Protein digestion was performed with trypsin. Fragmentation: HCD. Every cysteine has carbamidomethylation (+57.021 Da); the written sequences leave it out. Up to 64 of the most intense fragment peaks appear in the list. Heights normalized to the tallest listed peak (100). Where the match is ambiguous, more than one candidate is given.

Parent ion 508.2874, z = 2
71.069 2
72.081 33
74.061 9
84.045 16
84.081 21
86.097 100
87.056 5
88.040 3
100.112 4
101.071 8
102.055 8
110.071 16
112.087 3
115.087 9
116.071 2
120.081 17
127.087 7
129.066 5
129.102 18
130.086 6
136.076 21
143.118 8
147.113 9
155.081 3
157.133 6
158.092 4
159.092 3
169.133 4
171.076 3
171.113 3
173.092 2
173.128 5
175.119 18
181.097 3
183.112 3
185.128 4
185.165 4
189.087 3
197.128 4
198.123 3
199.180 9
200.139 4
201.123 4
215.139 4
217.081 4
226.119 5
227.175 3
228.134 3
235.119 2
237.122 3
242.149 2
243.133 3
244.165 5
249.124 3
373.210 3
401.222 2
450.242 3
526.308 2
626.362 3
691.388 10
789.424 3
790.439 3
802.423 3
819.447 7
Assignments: 175.119: y1+ +R | 450.242: y3+ +QF | 691.388: y6+ +GAL | 819.447: y7+ +Q | 197.128: b2+ +VP | 158.092: y1-NH3+ | 802.423: y7-NH3+ | 169.133: a2+ | 129.066: int. GA | 157.133: int. AL-CO | 185.128: int. AL | 198.123: int. PQ-CO | 226.119: int. PQ | 242.149: int. LQ | 72.081: immonium V | 84.045: immonium Q-NH3 | 86.097: immonium L/I | 101.071: immonium Q | 112.087: immonium R-NH3 | 120.081: immonium F
Likeliest peptide: VPQGALQFR (confidence 98%)
PTMs: none | Theoretical neutral mass: 1014.5611 Da | Backbone bonds with an ion: 4 of 8 | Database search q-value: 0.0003 | Neutral mass: 1014.560 Da | Stretches of unproven order: V1-P2, G4-L6, Q7-F8